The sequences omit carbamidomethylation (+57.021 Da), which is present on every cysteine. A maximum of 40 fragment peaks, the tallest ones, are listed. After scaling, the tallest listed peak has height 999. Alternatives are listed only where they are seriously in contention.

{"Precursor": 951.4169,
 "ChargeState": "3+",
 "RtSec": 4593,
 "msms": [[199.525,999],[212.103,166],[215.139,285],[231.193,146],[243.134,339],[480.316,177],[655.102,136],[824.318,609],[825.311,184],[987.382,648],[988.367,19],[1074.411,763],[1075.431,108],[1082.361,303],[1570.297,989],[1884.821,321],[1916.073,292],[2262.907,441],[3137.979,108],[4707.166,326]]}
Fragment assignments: y7+ 824.318; y8+ 987.382; y9+ 1074.411; b2+ 243.134; a2+ 215.139
Sequence: EIIWGYEDPLMSACLSYGTCDTDR
Estimated probability: 0.60
Alternatives: something unlisted [0.40]

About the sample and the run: Origin (species): Schistosoma mansoni. Conditions of this sample: material: esophageal fragment; time: adult, 45 days after mouse infection. The protease here was trypsin.